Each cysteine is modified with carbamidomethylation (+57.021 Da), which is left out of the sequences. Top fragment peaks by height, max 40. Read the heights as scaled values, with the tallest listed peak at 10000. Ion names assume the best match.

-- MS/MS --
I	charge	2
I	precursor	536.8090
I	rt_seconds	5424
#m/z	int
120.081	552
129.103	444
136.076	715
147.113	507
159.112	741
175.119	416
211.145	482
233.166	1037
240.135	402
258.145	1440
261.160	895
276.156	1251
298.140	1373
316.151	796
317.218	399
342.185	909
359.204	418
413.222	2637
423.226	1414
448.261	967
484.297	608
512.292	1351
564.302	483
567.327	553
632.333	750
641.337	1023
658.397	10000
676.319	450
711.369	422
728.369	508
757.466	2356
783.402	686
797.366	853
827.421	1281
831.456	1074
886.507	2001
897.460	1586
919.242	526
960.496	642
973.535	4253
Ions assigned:
129.103,y1-H2O
147.113,y1
159.112,a2
211.145,int PL
298.140,b3-H2O
316.151,b3
317.218,y3
342.185,int PLM
413.222,int PLMA
448.261,y4
512.292,int PLMAV
658.397,y6
757.466,y7
886.507,y8
973.535,y9
Possible peptides:
* VSEVPLMAVK (confident, 99%)
Mods: none
Chemical formula: C48H85N11O14S
Precursor mass error: +3.4 ppm
Matched intensity: 59%
Bonds covered: 7 of 9
Precursor neutral mass: 1071.603 Da

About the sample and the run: The study covers Homo sapiens and Toxoplasma gondii RH. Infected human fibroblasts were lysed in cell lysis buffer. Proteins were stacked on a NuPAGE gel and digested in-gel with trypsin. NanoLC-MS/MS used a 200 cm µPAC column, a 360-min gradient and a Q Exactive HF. Sample conditions: strain: RH AP2XII-1 mAID / AP2XI-2 mAID; material: infected human foreskin fibroblast cells; genotype: AP2XII-1 and AP2XI-2 conditional double knockdown (auxin-inducible degron); treatment: indole-3-acetic acid (AP2 depletion); time: 48 h; medium: DMEM with 10% fetal bovine serum. Protease used: trypsin. Note that the instrument was Q Exactive HF.